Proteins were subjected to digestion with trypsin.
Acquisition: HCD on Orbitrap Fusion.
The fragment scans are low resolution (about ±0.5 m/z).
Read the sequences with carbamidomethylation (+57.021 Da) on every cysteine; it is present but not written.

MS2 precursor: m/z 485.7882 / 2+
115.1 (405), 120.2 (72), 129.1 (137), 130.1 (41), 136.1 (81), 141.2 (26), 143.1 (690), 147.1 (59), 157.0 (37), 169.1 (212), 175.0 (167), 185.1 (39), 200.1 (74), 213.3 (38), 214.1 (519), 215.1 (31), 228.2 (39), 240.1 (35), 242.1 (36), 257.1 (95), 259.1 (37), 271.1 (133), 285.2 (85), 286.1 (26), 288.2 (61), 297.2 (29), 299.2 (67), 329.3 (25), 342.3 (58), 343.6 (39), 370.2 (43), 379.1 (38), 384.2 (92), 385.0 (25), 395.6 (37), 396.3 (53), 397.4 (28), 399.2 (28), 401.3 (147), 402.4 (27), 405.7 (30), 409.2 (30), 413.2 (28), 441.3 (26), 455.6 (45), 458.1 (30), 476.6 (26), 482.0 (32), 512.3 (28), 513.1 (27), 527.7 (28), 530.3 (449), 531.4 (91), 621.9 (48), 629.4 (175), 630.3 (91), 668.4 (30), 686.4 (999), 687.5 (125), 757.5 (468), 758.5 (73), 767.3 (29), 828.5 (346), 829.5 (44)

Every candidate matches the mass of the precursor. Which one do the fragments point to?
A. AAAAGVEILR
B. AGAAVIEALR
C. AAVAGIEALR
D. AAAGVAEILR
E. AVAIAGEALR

Answer: A
Ion matches (b and y): 15 for A, 6 for B, 7 for C, 12 for D and 3 for E.

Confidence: 0.99
Interpreted peaks:
y1 +R	175.0
y2 +L	288.2
y3 +I	401.3
y4 +E	530.3
y5 +V	629.4
y6 +G	686.4
y7 +A	757.5
y8 +A	828.5
b2 +AA	143.1
b3 +A	214.1
b4 +A	285.2
b5 +G	342.3
b6 +V	441.3
y2-NH3	271.1
y3-NH3	384.2
y4-H2O	512.3
y6-H2O	668.4
a2	115.1
a4	257.1
a6	413.2
y3-NH3 M+1	385.0
y3 M+1	402.4
y4 M+1	531.4
y5 M+1	630.3
y6 M+1	687.5
y7 M+1	758.5
y8 M+1	829.5